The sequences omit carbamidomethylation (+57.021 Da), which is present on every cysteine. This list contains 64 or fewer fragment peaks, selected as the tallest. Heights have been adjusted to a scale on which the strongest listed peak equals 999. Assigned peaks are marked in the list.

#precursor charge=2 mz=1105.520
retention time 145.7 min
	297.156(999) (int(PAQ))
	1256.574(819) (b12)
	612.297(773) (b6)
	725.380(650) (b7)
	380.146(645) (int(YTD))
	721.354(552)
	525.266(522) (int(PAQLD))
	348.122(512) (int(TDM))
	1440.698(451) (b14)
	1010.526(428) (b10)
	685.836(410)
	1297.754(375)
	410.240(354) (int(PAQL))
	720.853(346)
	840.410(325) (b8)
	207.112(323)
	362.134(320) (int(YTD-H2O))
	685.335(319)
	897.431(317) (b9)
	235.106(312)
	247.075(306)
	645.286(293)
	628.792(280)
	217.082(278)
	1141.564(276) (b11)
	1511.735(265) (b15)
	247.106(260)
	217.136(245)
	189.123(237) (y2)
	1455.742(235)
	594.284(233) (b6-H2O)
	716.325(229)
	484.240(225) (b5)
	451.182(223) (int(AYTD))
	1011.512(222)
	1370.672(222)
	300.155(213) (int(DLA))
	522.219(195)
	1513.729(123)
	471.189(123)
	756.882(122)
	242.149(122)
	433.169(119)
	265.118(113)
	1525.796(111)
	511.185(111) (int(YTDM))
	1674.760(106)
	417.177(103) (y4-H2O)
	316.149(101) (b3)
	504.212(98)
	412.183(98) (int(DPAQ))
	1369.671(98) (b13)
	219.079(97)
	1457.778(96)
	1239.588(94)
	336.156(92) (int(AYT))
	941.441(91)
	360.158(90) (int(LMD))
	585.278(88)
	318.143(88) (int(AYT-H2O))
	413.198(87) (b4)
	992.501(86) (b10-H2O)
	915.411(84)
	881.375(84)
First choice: LSDPAQLDGLMDLAAYTDMIG (99%)
Modified residues: none
Chemical formula: C95H152N22O34S2
Theoretical neutral mass: 2209.0283 Da
Share of listed intensity explained: 58%
Cleavages seen: 14 of 20
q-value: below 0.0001
Protein match: Glycine cleavage system H protein (gcvH-2, Q5LLG9)
Position in protein: 101-121
Measured neutral mass: 2209.025 Da
Order not shown by the fragments: L1-D3, Y16-M19, I20-G21

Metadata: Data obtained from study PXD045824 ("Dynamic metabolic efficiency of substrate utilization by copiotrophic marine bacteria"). Species in the dataset: Alteromonas macleodii and Ruegeria pomeroyi DSS-3. Experimental condition: strain: DSS-3; material: cells; medium: acetate. The digestion used trypsin. Instrument: Orbitrap Fusion.